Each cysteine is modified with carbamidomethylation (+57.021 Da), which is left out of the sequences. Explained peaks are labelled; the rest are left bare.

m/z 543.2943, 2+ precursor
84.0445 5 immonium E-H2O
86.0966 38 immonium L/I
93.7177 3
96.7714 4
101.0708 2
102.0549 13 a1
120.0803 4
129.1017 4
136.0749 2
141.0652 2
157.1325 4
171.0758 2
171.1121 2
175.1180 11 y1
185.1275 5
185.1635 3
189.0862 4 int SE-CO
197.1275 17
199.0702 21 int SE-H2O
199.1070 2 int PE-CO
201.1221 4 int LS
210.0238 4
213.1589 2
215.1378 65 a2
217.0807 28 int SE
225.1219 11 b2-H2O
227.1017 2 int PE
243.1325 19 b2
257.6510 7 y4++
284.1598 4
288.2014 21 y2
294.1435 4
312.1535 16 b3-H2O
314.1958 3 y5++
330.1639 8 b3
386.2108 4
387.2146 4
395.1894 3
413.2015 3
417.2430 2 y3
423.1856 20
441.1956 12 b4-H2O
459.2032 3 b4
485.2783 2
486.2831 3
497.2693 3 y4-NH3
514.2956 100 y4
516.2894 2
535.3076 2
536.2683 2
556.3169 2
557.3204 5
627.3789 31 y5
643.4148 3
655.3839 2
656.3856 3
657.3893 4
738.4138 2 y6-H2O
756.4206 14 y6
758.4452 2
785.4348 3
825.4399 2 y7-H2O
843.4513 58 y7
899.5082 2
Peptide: ELSEIPELR
Reliability: very high, 99%
Mods: none | Precursor mass error: -2.2 ppm | Bonds covered: 7 of 8 | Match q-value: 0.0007 | Neutral mass: 1084.574 Da | Order not shown by the fragments: E1-L2

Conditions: Digested with trypsin. Instrument and fragmentation method: Q Exactive, HCD.